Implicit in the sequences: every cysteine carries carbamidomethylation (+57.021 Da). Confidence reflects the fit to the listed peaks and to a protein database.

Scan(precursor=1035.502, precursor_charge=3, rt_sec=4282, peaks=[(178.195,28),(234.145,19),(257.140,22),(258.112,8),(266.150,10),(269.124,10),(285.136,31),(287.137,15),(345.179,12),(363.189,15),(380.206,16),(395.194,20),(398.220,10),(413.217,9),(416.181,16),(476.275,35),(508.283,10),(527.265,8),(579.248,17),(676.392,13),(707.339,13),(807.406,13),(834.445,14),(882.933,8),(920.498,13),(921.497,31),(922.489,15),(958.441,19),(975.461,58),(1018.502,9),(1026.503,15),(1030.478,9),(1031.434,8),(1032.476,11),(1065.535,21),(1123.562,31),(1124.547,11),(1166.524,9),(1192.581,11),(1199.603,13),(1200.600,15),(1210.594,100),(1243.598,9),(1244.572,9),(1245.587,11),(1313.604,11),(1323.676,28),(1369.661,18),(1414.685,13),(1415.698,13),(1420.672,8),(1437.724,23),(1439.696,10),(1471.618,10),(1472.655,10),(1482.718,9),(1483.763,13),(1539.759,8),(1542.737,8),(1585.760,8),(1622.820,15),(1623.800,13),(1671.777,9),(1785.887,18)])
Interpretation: TGQEYKPGNPPAEIGQNISSN[Deamidated]SSASILESK
Match confidence: 0.95
Molecular formula: C131H210N36O51 | Theoretical neutral mass: 3103.4946 Da | Bonds covered: 17 of 29 | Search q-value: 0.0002 | Protein match: Bifunctional glutamate/proline--tRNA ligase (EPRS1, P07814)
Peak labels:
| m/z | ion |
|---|---|
| 234.145 | y2 |
| 363.189 | y3 |
| 476.275 | y4 |
| 676.392 | y6 |
| 921.497 | y9 |
| 1123.562 | y11 |
| 1210.594 | y12 |
| 1323.676 | y13 |
| 1437.724 | y14 |
| 1622.820 | y16 |
| 1065.535 | y21++ |
| 1199.603 | y24++ |
| 287.137 | b3 |
| 416.181 | b4 |
| 579.248 | b5 |
| 707.339 | b6 |
| 975.461 | b9 |
| 1369.661 | b13 |
| 1482.718 | b14 |
| 1539.759 | b15 |
| 345.179 | y3-H2O |
| 1018.502 | y10-H2O |
| 1192.581 | y12-H2O |
| 1420.672 | y14-NH3 |
| 269.124 | b3-H2O |
| 958.441 | b9-NH3 |
| 882.933 | b17-NH3++ |
| 1026.503 | b20-NH3++ |
| 258.112 | int. QE |
| 266.150 | int. PPA |
| 395.194 | int. PPAE |
| 413.217 | int. IGQN |
| 508.283 | int. PPAEI |

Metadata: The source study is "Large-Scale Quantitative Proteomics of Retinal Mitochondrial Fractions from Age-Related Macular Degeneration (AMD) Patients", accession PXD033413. Source organism: Homo sapiens. Experimental condition: material: retinal pigment epithelium, organelle-enriched fraction; clinical group: early AMD (Minnesota Grading System stage 2). The proteins underwent trypsin digestion. Instrument = Orbitrap Fusion Lumos.